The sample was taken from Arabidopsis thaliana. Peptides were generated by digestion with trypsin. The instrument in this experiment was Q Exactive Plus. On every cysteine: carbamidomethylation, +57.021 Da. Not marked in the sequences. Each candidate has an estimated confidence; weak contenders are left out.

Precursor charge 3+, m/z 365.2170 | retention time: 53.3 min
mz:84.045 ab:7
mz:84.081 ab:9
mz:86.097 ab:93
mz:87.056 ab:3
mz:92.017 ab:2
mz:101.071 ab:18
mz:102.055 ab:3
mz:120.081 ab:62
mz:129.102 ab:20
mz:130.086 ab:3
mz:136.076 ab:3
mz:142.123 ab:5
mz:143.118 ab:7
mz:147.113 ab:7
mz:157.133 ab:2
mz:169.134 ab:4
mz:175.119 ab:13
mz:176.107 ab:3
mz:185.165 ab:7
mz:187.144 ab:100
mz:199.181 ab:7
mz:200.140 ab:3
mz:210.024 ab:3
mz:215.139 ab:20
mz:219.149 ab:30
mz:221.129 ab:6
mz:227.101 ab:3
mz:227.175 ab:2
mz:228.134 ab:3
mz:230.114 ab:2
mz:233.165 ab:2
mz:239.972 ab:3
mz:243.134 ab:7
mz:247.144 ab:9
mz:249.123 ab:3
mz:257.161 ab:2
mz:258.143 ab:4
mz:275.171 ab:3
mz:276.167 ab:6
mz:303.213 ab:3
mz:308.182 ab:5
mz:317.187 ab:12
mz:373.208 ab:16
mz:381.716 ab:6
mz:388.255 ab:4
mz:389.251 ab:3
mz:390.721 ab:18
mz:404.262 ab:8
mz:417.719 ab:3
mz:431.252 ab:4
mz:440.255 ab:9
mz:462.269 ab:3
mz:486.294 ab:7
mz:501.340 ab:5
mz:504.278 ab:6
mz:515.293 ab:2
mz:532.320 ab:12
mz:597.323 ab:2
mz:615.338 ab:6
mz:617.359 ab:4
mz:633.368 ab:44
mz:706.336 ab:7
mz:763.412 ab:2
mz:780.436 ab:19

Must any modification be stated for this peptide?
No, none to report.

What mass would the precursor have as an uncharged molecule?
With 1.00728 as the proton mass, (m/z − 1.00728) × 3 = 1092.629 Da.

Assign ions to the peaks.
175.119 (y1 +R) | 303.213 (y2 +K) | 404.262 (y3 +T) | 532.320 (y4 +Q) | 633.368 (y5 +T) | 317.187 (y5++) | 780.436 (y6 +F) | 390.721 (y6++) | 440.255 (y7++ +V) | 215.139 (b2 +TI) | 515.293 (y4-NH3) | 308.182 (y5-H2O++) | 763.412 (y6-NH3) | 381.716 (y6-H2O++) | 431.252 (y7-H2O++) | 187.144 (a2) | 219.149 (int VF-CO) | 221.129 (int FT-CO) | 230.114 (int TQ) | 247.144 (int VF) | 249.123 (int FT) | 84.045 (imm Q-NH3) | 84.081 (imm K-NH3) | 86.097 (imm L/I) | 101.071 (imm Q) | 120.081 (imm F)

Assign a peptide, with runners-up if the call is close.
- TIVFTQTKR | 0.99

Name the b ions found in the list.
b2.

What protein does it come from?
DEAD-box ATP-dependent RNA helicase 3, chloroplastic (RH3, Q8L7S8), residues 354 to 362 (other genes whose proteins hold it: 3).

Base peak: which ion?
It is a2 at m/z 187.144: the first 2 residues (TI), charge 1+, minus CO.